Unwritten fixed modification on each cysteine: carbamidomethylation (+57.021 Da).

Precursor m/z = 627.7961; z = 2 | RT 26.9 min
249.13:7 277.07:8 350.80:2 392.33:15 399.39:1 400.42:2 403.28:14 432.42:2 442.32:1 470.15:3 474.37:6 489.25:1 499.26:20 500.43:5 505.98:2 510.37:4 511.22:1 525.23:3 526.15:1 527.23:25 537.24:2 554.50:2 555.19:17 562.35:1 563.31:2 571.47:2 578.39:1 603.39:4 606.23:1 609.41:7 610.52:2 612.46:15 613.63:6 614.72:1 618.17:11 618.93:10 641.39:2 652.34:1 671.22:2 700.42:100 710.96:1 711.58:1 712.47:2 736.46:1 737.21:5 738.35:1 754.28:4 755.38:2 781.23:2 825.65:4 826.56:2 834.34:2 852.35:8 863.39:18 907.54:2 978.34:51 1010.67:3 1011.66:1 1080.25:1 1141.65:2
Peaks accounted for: 249.13 [a2], 277.07 [b2], 350.80 [y6^2+], 392.33 [b3], 403.28 [y3], 474.37 [y4], 527.23 [a4], 555.19 [b4], 603.39 [y5], 700.42 [y6], 781.23 [b6], 852.35 [b7], 863.39 [y7], 978.34 [y8]
Best candidate: LYDYPEAPMR, very strong
Modifications: none
Chemical formula: C57H83N13O17S
Theoretical neutral mass: 1253.5751 Da
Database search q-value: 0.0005
Protein match: Kynurenine formamidase (kynB_2, A0A136WCL2)
Location: 45-54
Protein's organism: Anaerotignum neopropionicum

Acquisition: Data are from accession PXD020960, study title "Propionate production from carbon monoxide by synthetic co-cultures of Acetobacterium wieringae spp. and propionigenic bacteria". The study covers Acetobacterium wieringae and Anaerotignum neopropionicum DSM 3847. Conditions of this sample: strain: Acetobacterium wieringae strain JM + Anaerotignum neopropionicum DSM 3847; material: cell pellet; treatment: carbon monoxide with 20 mM acetate; medium: basal medium with 1 mM formate, 0.1 g/L yeast extract, 20 mM acetate, CO/N2/CO2 (50:30:20) headspace; time: day 15; extract: SDS lysate, in-gel trypsin digest; fraction: gel slice 3. The proteins underwent trypsin digestion. The measurements used LTQ Orbitrap as the mass spectrometer and CID for fragmentation. Fragment masses are of low resolution, good to about 0.5 m/z.